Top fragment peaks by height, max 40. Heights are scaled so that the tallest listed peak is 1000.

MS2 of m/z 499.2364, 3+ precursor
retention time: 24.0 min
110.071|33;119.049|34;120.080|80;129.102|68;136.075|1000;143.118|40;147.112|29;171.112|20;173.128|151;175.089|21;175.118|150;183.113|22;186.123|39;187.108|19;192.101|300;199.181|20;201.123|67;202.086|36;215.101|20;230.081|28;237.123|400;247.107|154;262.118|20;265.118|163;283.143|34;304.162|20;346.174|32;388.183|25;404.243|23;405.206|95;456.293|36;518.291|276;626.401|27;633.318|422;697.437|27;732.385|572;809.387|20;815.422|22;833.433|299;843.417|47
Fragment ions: 120.080 -> F immonium | 175.118 -> y1 | 187.108 -> a2 | 215.101 -> b2 | 304.162 -> y2 | 388.183 -> y3-NH3 | 405.206 -> y3 | 633.318 -> y5
First choice: VDVEESFGLDTER
ID confidence: unlikely, 35%
Precursor neutral mass: 1494.687 Da

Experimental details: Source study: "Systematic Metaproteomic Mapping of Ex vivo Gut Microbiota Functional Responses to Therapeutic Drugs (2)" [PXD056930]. Ex vivo fecal microbiota cultured with drugs; proteins trypsin-digested; label-free nanoLC-MS/MS on C18 tip column, 1 h gradient, Orbitrap Exploris 480, DDA top-15 HCD. The sample was digested using trypsin. Fragmentation: HCD; instrument: Orbitrap Exploris 480.